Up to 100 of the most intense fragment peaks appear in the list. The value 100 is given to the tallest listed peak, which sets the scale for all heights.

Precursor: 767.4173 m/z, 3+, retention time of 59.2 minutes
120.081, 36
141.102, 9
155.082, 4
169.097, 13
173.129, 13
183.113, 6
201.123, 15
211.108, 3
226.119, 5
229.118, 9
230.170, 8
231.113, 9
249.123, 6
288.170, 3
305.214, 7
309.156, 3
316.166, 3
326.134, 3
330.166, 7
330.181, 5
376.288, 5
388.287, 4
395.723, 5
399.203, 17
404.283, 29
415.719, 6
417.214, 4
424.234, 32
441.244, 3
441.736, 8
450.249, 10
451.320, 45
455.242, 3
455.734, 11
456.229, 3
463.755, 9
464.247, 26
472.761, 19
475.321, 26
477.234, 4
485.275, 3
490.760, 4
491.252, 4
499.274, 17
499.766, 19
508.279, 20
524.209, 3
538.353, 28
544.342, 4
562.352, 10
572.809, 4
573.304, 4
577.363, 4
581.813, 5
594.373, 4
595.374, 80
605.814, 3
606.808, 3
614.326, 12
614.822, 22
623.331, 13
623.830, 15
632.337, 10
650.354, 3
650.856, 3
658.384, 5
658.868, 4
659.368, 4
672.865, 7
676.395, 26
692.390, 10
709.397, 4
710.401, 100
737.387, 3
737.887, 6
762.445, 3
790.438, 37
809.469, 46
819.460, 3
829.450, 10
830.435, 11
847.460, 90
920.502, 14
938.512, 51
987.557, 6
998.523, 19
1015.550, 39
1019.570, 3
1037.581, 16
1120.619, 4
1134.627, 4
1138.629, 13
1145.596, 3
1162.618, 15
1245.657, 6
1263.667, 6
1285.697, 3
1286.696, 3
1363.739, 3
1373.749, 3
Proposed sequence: [TMTpro]-VASNNGPAFTVEVDGSK[TMTpro]
Conf.: high
Mods: a TMTpro tag on the N-terminus and a TMTpro tag on K17; Molecular formula: C88[13C]14H164N22[15N]4O33; Calculated mass: 2299.2305 Da; Precursor error: -0.2 ppm; Bonds covered: 15 of 16; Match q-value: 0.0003; Protein match: Propionyl-CoA carboxylase alpha chain, mitochondrial (Pcca, Q91ZA3); Location: 569-585; Taxon: Mus musculus; Termini: one end was not made by the enzyme
Assigned peaks:
* 710.401 = y4
* 847.460 = b6
* 595.374 = y3
* 938.512 = y6
* 809.469 = y5
* 451.320 = y1
* 1015.550 = b8
* 790.438 = b5
* 120.081 = immonium F
* 404.283 = b1
* 538.353 = y2
* 475.321 = b2
* 676.395 = b4
* 998.523 = b8-NH3
* 1037.581 = y7
* 1162.618 = b9
* 201.123 = internal-TV
* 920.502 = y6-H2O
* 1138.629 = y8
* 169.097 = internal-PA
* 173.129 = internal-TV-CO
* 830.435 = b6-NH3
* 692.390 = y4-H2O
* 829.450 = b6-H2O
* 562.352 = b3
* 229.118 = internal-VE
* 231.113 = internal-FT-H2O
* 141.102 = internal-PA-CO
* 330.166 = internal-TVE
* 305.214 = tag ion
* 183.113 = internal-TV-H2O
* 1263.667 = b10
* 1245.657 = b10-H2O
* 987.557 = a8
* 249.123 = internal-FT
* 226.119 = internal-GPA
* 658.384 = b4-H2O
* 376.288 = a1
* 659.368 = b4-NH3
* 544.342 = b3-H2O
* 577.363 = y3-H2O
* 155.082 = internal-GP
* 1120.619 = y8-H2O
* 477.234 = internal-FTVE
* 1134.627 = a9
* 417.214 = internal-PAFT
* 762.445 = a5
* 316.166 = internal-PAF
* 1286.696 = y9 iso1
* 1285.697 = y9
* 1145.596 = b9-NH3
* 1019.570 = y7-H2O
* 211.108 = internal-VE-H2O
* 819.460 = a6

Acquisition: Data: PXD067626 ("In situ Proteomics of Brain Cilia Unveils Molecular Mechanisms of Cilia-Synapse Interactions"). The sample was prepared from Mus musculus. Peptides were generated by digestion with trypsin. Fragment ions were generated by HCD.